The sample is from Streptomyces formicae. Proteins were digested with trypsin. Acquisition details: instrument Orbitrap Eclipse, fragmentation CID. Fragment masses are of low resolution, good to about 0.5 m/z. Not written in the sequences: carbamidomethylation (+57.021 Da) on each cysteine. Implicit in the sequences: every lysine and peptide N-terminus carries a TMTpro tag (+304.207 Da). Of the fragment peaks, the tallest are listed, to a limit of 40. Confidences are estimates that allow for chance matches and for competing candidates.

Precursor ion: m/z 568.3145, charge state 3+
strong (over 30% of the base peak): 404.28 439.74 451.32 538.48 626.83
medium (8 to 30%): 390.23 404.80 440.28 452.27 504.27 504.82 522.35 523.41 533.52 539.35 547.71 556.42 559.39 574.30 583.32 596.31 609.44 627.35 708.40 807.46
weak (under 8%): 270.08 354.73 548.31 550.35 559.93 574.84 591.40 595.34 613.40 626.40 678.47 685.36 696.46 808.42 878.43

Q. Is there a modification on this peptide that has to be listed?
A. Modified: yes (oxidation on M3).

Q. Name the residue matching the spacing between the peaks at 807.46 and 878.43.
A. Gap of 70.97 observed, consistent with residue mass 71.04 for alanine (A).

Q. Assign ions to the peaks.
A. b(4)++ at 354.73; b(5)++ at 404.28; b(6)++ at 439.74; y(1) at 451.32; y(1) isotope at 452.27; b(7)++ at 504.27; y(2) at 538.48; y(2) isotope at 539.35; b(8)++ at 547.71; b(9)-H2O++ at 574.30; b(9)++ at 583.32; y(3)-H2O at 591.40; y(3) at 609.44; b(10)++ at 626.83; y(4)-H2O at 678.47; y(4) at 696.46; b(4) at 708.40; b(5) at 807.46; b(6) at 878.43

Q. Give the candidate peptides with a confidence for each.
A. AGM(ox)QVAESASK
Posterior probability: 99%

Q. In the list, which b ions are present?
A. b4, b5, b6, b7, b8, b9 and b10.

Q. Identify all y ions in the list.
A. y1, y2, y3 and y4.

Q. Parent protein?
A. 4-aminobutyraldehyde dehydrogenase (KY5_5811, A0A291QGJ3), residues 233 to 243.

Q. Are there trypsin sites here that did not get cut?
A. No site was missed.